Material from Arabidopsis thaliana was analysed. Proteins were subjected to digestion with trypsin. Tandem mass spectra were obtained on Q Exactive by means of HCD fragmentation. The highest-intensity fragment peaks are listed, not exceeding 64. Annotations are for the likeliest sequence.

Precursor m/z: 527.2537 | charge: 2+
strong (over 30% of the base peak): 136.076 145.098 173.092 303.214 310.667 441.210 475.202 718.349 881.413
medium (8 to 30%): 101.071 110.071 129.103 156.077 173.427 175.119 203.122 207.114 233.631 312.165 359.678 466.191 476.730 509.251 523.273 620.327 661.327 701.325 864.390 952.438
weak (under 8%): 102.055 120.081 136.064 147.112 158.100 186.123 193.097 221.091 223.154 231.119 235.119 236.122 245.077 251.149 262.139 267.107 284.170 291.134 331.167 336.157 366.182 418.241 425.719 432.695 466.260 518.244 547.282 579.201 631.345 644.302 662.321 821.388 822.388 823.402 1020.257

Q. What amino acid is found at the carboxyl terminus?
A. R = arginine.

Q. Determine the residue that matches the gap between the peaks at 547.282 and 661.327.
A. Peak-to-peak difference 114.045; matches asparagine (N), residue mass 114.043.

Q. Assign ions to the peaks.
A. y1 175.12, y2 303.21, y3 418.24, y4 547.28, y5 661.33, y5 2+ 331.17, y6 718.35, y6 2+ 359.68, y7 881.41, y7 2+ 441.21, y8 2+ 476.73, b2 173.09, b3 336.16, y5-NH3 644.30, y6-NH3 701.33, y7-NH3 864.39, y7-NH3 2+ 432.70, a2 145.10, p-H2O 2+ 518.24, int. YG-CO 193.10, int. YG 221.09, int. ED 245.08, immonium E 102.06, immonium Y 136.08

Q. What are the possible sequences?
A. TAYGNEDKR
Assignment confidence: high
Competing matches: n/a

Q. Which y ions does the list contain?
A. y1, y2, y3, y4, y5, y6, y7 and y8.

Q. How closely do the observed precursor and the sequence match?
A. Expected m/z 527.2516; deviation +3.9 ppm.